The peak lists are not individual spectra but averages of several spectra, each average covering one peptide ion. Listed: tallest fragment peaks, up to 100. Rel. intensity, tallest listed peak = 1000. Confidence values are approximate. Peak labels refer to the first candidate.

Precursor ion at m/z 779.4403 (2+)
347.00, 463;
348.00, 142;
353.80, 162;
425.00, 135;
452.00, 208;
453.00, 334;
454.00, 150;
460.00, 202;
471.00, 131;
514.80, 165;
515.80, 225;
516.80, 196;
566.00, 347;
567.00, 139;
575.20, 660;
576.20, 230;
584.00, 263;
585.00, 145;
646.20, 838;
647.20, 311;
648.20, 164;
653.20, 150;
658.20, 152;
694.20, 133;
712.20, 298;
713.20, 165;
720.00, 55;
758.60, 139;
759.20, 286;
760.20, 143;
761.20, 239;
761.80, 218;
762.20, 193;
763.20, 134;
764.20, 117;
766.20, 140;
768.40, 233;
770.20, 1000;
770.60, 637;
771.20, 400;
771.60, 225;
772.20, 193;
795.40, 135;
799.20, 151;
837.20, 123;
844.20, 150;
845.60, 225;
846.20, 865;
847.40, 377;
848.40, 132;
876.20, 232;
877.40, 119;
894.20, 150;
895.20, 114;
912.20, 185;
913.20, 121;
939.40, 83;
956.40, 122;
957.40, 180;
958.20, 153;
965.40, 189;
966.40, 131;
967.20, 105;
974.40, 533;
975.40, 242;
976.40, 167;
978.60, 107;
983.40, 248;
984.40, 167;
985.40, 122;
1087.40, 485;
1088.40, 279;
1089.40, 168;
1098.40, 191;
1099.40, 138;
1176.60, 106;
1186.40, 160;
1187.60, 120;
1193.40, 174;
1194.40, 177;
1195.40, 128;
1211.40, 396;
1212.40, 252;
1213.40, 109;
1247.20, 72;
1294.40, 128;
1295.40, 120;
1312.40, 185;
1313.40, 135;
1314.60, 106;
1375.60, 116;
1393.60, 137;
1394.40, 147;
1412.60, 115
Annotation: 770.20 = prec-H2O++ | 846.20 = y(8) | 646.20 = y(6) | 575.20 = y(5) | 974.40 = y(9) | 1087.40 = y(10) | 347.00 = y(3) | 1211.40 = b(11) | 566.00 = b(5)-H2O | 453.00 = b(4)-H2O | 647.20 = y(6) 13C | 712.20 = b(6) | 759.20 = y(7) | 1088.40 = y(10) 13C | 584.00 = b(5) | 1212.40 = b(11) 13C | 983.40 = b(9) | 975.40 = y(9) 13C | 576.20 = y(5) 13C | 460.00 = y(4) | 1098.40 = b(10) | 965.40 = b(9)-H2O | 912.20 = b(8) | 1312.40 = b(12) | 1194.40 = b(11)-NH3 | 1193.40 = b(11)-H2O | 984.40 = b(9) 13C | 713.20 = b(6) 13C | 1186.40 = y(11) | 658.20 = y(12)++ | 799.20 = b(7) | 894.20 = b(8)-H2O | 760.20 = y(7) 13C | 567.00 = b(5)-H2O 13C | 1099.40 = b(10) 13C | 1393.60 = b(13)-H2O | 1313.40 = b(12) 13C | 694.20 = b(6)-H2O | 471.00 = b(4) | 966.40 = b(9)-H2O 13C | 1195.40 = b(11)-NH3 13C | 1294.40 = b(12)-H2O | 913.20 = b(8) 13C | 1187.60 = y(11) 13C | 1295.40 = b(12)-H2O 13C
Proposed peptide: ELEVLQSIADLTVK
Reliability: 99%
Modified residues: none | Bonds covered: 11 of 13

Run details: Sample species: Danio rerio. Fragmentation type: CID. Fragment masses are of low resolution, good to about 0.5 m/z.